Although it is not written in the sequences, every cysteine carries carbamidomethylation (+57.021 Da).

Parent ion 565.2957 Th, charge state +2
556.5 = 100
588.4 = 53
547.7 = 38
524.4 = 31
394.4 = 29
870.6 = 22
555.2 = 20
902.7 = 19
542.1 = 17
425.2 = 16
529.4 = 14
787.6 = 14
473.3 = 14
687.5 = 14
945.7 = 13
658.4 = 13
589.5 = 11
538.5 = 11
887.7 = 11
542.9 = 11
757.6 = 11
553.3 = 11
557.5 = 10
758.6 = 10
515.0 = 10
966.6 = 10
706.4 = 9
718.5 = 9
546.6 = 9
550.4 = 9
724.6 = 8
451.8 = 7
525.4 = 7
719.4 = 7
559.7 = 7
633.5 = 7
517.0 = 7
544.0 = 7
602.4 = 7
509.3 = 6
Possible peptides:
1. ELEAVDQVAR 99%
Modifications: none; Formula: C47H80N14O18; Explained intensity: 44%; Bonds covered: 4 of 9; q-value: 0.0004; Measured neutral mass: 1128.577 Da
Labelled peaks: precursor-H2O 2+ at 556.5, y_5 at 588.4, b_5-H2O at 524.4, y_8-NH3 at 870.6, b_4-H2O at 425.2, y_4 at 473.3, y_6 at 687.5, y_5 iso1 at 589.5, y_8 at 887.7, b_5-H2O iso1 at 525.4

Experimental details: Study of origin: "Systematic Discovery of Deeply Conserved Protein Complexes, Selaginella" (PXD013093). Sample species: Selaginella moellendorffii. Sample conditions: run type: fraction series; material: green tissue; extract: native protein extract, size exclusion chromatography; fraction: SEC fraction 30. Protein cleavage by trypsin. Acquisition was done on Orbitrap Fusion Lumos. Fragment m/z values are accurate only to about 0.5.